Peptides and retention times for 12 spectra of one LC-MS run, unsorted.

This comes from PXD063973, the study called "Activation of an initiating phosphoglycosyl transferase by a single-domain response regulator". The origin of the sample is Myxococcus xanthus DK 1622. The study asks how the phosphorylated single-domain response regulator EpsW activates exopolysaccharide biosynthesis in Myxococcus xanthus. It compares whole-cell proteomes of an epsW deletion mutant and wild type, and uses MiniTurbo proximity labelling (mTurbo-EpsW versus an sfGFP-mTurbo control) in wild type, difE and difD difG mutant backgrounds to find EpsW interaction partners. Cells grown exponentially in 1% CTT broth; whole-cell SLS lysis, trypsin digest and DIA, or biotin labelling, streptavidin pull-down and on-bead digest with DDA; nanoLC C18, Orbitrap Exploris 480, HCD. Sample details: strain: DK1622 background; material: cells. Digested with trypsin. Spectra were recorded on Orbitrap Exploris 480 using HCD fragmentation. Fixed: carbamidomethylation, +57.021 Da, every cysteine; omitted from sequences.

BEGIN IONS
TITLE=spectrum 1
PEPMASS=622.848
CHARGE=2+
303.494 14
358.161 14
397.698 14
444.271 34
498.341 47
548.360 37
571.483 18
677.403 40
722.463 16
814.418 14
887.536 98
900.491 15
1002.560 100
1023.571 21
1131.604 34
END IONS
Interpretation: IEDPIEFLIR (confidence 99%)
Fragment annotation: [(1002.560, "y8"), (887.536, "y7"), (677.403, "y5"), (548.360, "y4"), (1131.604, "y9"), (444.271, "y7^2"), (358.161, "b3")]
tR = 37.9 min

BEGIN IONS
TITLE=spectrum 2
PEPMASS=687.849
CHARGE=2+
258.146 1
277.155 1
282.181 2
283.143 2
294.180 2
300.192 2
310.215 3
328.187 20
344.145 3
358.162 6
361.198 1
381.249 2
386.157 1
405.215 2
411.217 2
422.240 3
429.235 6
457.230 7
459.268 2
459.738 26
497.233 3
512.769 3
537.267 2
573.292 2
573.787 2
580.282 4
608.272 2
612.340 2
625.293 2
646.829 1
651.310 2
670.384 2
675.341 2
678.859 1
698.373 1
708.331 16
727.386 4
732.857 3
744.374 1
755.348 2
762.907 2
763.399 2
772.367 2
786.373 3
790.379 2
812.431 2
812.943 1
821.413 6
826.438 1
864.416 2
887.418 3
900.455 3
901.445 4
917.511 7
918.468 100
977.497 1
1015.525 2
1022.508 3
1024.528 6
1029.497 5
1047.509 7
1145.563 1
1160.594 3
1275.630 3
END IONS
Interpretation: VDLEPLGNDQFK (confidence 99%)
Fragment annotation: [(918.468, "y8"), (459.738, "y8^2"), (328.187, "b3"), (708.331, "y6"), (1047.509, "y9"), (457.230, "b4"), (821.413, "y7"), (358.162, "internal-DLE"), (429.235, "a4"), (1029.497, "y9-H2O"), (901.445, "y8-NH3"), (422.240, "y3"), (1275.630, "y11"), (900.455, "y8-H2O"), (497.233, "internal-PLGND"), (1160.594, "y10"), (294.180, "y2"), (537.267, "y4"), (651.310, "y5"), (625.293, "internal-PLGNDQ"), (300.192, "a3"), (405.215, "y3-NH3"), (277.155, "y2-NH3")]
tR = 25.1 min

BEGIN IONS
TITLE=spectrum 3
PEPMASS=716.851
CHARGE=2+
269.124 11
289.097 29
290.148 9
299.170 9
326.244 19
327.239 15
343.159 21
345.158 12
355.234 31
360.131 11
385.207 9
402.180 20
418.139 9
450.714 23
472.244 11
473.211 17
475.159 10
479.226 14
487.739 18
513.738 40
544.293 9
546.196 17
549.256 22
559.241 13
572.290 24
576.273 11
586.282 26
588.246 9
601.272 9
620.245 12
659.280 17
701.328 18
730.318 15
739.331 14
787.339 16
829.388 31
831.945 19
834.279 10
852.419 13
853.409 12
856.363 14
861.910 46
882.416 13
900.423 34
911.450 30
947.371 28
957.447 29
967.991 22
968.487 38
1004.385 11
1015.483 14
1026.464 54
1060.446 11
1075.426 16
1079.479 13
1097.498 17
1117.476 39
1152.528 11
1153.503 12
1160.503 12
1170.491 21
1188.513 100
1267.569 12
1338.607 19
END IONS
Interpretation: GIALGCEQAGCALL (confidence 99%)
Fragment annotation: [(1188.513, "b12"), (1117.476, "b11"), (900.423, "b9"), (355.234, "b4"), (829.388, "b8"), (289.097, "internal-AGC"), (957.447, "b10"), (572.290, "b6"), (402.180, "internal-ALGC"), (701.328, "b7"), (327.239, "a4"), (882.416, "b9-H2O"), (345.158, "internal-CAL"), (1060.446, "y10-H2O"), (360.131, "internal-AGCA"), (475.159, "internal-GCEQ"), (544.293, "a6"), (418.139, "internal-CEQ")]
tR = 32.1 min

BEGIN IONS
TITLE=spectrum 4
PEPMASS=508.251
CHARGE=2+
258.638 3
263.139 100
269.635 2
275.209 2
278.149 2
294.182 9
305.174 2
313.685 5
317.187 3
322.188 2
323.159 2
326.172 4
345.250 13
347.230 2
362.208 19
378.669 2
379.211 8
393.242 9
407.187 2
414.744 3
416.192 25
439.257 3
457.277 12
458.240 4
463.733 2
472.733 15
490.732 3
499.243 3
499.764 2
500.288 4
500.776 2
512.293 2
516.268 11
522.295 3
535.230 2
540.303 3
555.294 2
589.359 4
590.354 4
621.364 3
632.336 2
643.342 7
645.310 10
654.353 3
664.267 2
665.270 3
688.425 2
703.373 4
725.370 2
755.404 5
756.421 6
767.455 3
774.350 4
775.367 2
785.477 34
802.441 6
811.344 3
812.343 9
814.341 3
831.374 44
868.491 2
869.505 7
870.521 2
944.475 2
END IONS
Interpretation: ALGEEHGFR (confidence 99%)
Fragment annotation: [(831.374, "y7"), (416.192, "y7^2"), (472.733, "y8^2"), (516.268, "y4"), (645.310, "y5"), (379.211, "y3"), (774.350, "y6"), (499.243, "precursor-H2O^2"), (258.638, "y4^2"), (814.341, "y7-NH3"), (407.187, "y7-H2O^2"), (322.188, "y2"), (323.159, "y5^2"), (463.733, "y8-H2O^2")]
tR = 17.9 min

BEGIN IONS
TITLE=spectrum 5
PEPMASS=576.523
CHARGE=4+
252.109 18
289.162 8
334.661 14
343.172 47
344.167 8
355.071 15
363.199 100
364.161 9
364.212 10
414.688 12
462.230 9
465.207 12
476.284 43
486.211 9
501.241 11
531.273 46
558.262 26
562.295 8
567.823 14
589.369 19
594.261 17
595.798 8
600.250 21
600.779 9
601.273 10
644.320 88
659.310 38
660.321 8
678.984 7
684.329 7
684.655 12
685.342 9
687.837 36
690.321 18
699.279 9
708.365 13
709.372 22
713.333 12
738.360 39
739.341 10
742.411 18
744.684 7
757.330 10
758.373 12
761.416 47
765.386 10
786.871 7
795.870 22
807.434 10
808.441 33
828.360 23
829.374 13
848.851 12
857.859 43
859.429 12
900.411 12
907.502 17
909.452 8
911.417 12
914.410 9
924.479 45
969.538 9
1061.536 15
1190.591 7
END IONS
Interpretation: AYNHNLDTSPEHYGDIISTR (confidence 99%)
Fragment annotation: [(363.199, "y3"), (644.320, "y11^2"), (761.416, "y7"), (531.273, "y9^2"), (924.479, "y8"), (476.284, "y4"), (857.859, "b15^2"), (738.360, "y13^2"), (687.837, "y12^2"), (828.360, "b7"), (795.870, "y14^2"), (600.250, "b5"), (589.369, "y5"), (252.109, "internal-NH"), (690.321, "y18^3"), (1061.536, "y9"), (414.688, "b7^2"), (848.851, "b15-H2O^2"), (713.333, "b6"), (465.207, "b8^2"), (685.342, "a6"), (486.211, "b4"), (914.410, "b16^2"), (364.161, "internal-PEH"), (595.798, "y10^2"), (744.684, "y19^3"), (786.871, "y14-H2O^2"), (1190.591, "y10")]
tR = 19.6 min

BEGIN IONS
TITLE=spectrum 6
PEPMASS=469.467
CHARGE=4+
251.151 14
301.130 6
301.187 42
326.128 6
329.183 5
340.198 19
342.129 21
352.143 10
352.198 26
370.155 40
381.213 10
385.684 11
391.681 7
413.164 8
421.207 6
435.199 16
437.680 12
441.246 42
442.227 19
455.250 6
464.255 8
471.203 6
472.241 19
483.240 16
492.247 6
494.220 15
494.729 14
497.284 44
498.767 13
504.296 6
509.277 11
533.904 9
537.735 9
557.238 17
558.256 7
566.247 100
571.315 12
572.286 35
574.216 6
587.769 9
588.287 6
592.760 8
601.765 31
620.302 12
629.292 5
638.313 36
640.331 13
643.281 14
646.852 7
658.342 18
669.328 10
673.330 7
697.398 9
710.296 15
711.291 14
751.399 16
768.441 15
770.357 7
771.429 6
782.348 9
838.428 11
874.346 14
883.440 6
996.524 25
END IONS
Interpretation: GSIYHSHSFDATMTHIA (confidence 99%)
Fragment annotation: [(566.247, "b10^2"), (441.246, "y4"), (370.155, "internal-MTH"), (572.286, "y5"), (601.765, "b11^2"), (352.198, "internal-THI"), (340.198, "y3"), (557.238, "b10-H2O^2"), (483.240, "internal-MTHI"), (435.199, "b8^2"), (494.729, "y9-H2O^2"), (643.281, "b12-H2O^2"), (352.143, "internal-MTH-H2O"), (592.760, "b11-H2O^2"), (673.330, "y6"), (391.681, "b7^2"), (421.207, "b4"), (471.203, "internal-TMTH")]
tR = 19.5 min

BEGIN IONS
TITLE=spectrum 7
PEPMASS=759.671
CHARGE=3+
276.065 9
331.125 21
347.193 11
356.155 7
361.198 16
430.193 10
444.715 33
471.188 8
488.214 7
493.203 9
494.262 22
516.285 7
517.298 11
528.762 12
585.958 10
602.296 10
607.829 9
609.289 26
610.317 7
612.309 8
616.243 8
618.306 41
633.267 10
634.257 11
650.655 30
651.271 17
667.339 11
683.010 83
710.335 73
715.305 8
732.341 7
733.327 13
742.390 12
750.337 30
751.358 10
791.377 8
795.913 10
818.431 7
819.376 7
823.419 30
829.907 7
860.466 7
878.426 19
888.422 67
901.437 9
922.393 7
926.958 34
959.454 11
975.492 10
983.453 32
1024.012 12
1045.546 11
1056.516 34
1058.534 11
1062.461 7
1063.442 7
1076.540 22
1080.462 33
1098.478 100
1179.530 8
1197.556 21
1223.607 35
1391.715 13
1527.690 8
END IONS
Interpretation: SASGANYVSNEVDCLTDFEAK (confidence 99%)
Fragment annotation: [(1098.478, "y9"), (710.335, "y6"), (1080.462, "b11"), (983.453, "y8"), (750.337, "b8"), (823.419, "y7"), (609.289, "y5"), (494.262, "y4"), (1197.556, "y10"), (331.125, "internal-SNE"), (651.271, "b7"), (733.327, "b8-NH3"), (347.193, "y3"), (634.257, "b7-NH3"), (633.267, "b7-H2O"), (430.193, "internal-VSNE"), (276.065, "internal-DC"), (1179.530, "b12"), (1527.690, "y13"), (471.188, "b6-NH3"), (732.341, "b8-H2O"), (1062.461, "b11-H2O"), (488.214, "b6"), (356.155, "b5-H2O"), (819.376, "b9-H2O"), (1063.442, "b11-NH3")]
tR = 30.0 min

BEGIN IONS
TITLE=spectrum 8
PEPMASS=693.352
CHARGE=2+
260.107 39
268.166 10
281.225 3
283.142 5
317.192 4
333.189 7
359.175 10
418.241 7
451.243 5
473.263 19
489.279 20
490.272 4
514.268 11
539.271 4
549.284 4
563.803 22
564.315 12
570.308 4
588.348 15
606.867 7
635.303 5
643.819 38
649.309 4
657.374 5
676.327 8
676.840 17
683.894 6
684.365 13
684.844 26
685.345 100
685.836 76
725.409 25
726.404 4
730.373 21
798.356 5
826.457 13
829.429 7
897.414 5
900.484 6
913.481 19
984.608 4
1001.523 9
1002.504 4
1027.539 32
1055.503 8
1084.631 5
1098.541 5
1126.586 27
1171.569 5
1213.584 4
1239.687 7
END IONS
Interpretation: VCVNSTHVATAAR (confidence 99%)
Fragment annotation: [(260.107, "b2"), (643.819, "y12^2"), (1027.539, "y10"), (1126.586, "y11"), (684.844, "precursor-NH3^2"), (725.409, "y7"), (563.803, "y11^2"), (489.279, "y5"), (913.481, "y9"), (588.348, "y6"), (826.457, "y8"), (514.268, "y10^2"), (359.175, "b3"), (418.241, "y4"), (798.356, "b7"), (897.414, "b8"), (635.303, "y12-NH3^2"), (317.192, "y3")]
tR = 10.7 min

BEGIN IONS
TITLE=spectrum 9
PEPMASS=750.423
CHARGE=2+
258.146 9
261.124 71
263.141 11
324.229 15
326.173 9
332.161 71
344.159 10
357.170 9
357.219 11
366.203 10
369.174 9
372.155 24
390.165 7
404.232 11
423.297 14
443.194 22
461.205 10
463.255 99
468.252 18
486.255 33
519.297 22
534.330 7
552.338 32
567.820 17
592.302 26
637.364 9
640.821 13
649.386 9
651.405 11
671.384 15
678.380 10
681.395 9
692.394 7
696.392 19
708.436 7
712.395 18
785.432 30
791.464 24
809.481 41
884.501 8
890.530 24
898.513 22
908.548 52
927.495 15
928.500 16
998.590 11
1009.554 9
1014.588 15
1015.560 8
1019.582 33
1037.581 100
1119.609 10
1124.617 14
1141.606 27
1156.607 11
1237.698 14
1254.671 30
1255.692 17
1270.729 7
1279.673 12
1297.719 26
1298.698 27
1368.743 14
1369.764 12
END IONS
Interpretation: EKVEPLLVEPYAL (confidence 99%)
Fragment annotation: [(1037.581, "b9"), (463.255, "y4"), (332.161, "internal-PYA"), (261.124, "internal-PY"), (908.548, "b8"), (809.481, "b7"), (1019.582, "b9-H2O"), (486.255, "b4"), (552.338, "internal-PLLVE"), (592.302, "y5"), (1297.719, "b11"), (890.530, "b8-H2O"), (372.155, "internal-EPY-H2O"), (791.464, "b7-H2O"), (519.297, "b9^2"), (696.392, "b6"), (468.252, "b4-H2O"), (567.820, "b10^2"), (324.229, "internal-PLL"), (1014.588, "y9"), (423.297, "internal-PLLV"), (1368.743, "b12"), (357.219, "b3"), (366.203, "y3"), (461.205, "internal-EPYA"), (678.380, "b6-H2O"), (326.173, "internal-VEP"), (258.146, "b2"), (390.165, "internal-EPY")]
tR = 33.7 min

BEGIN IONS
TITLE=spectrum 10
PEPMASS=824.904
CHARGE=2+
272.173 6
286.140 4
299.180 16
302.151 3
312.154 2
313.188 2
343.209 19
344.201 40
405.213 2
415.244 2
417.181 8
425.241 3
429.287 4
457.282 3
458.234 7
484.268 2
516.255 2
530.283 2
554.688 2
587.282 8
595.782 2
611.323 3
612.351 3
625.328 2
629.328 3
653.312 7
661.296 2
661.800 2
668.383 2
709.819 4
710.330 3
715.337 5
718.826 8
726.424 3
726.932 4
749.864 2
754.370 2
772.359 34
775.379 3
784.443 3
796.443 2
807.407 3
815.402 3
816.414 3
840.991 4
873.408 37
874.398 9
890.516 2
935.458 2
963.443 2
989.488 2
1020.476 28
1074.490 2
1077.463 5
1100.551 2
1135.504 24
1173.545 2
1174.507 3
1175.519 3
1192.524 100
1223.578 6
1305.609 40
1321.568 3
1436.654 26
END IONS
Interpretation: VLMLGDFTGQEDARP (confidence 99%)
Fragment annotation: [(1192.524, "y11"), (344.201, "b3"), (1305.609, "y12"), (873.408, "y8"), (772.359, "y7"), (1020.476, "y9"), (1436.654, "y13"), (1135.504, "y10"), (343.209, "y3"), (587.282, "y5"), (417.181, "internal-MLGD"), (718.826, "y13^2"), (458.234, "y4"), (653.312, "y12^2"), (272.173, "y2"), (715.337, "y6"), (286.140, "internal-LGD"), (709.819, "y13-H2O^2"), (429.287, "a4"), (1175.519, "y11-H2O+i"), (1174.507, "y11-H2O"), (629.328, "b6"), (457.282, "b4"), (775.379, "y14^2"), (611.323, "b6-H2O")]
tR = 30.0 min

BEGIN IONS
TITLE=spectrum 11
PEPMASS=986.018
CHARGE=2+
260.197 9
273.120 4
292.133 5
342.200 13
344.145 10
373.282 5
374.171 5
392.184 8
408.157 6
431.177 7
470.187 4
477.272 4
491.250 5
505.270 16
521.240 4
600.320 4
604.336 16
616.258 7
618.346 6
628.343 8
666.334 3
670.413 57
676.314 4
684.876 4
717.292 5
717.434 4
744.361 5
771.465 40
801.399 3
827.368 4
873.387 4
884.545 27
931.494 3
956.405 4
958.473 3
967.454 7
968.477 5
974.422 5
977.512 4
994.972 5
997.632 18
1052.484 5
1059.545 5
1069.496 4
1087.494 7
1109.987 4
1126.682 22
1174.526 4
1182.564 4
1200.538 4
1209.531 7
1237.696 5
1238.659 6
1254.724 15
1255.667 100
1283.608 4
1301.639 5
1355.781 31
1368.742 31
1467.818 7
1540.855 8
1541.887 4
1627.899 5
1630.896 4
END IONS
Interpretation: DVESGQTQELLTPEAILK (confidence 99%)
Fragment annotation: [(670.413, "y6"), (771.465, "y7"), (1355.781, "y12"), (884.545, "y8"), (1126.682, "y10"), (997.632, "y9"), (1254.724, "y11"), (344.145, "b3"), (260.197, "y2"), (1540.855, "y14"), (1087.494, "b10"), (616.258, "b6"), (431.177, "b4"), (1301.639, "b12"), (974.422, "b9"), (1627.899, "y15"), (373.282, "y3"), (1237.696, "y11-NH3"), (273.120, "internal-SGQ"), (1283.608, "b12-H2O"), (977.512, "precursor-NH3^2"), (1069.496, "b10-H2O"), (1182.564, "b11-H2O"), (827.368, "b8-H2O"), (470.187, "b5-H2O"), (956.405, "b9-H2O")]
tR = 32.7 min

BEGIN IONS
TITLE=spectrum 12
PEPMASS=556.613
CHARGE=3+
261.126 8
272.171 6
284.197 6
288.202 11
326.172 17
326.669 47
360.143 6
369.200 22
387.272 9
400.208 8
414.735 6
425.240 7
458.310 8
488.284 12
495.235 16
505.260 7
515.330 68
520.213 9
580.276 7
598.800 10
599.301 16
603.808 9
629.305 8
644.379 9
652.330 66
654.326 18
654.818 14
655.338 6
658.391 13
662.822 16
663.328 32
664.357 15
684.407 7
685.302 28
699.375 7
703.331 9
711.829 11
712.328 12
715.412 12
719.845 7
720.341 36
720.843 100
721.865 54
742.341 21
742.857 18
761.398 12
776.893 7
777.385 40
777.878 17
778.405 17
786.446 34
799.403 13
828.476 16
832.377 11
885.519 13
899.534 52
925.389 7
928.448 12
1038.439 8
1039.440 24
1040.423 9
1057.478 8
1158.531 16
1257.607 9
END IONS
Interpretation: ALPEVTEEFPWGHR (confidence 99%)
Fragment annotation: [(652.330, "y5"), (326.669, "y5^2"), (685.302, "y11-NH3^2"), (369.200, "y3"), (742.341, "y12^2"), (326.172, "internal-PEV"), (1158.531, "y9"), (495.235, "y12^3"), (799.403, "y6"), (928.448, "y7"), (1257.607, "y10"), (400.208, "y6^2"), (629.305, "y10^2"), (1057.478, "y8"), (360.143, "internal-TEE")]
tR = 28.8 min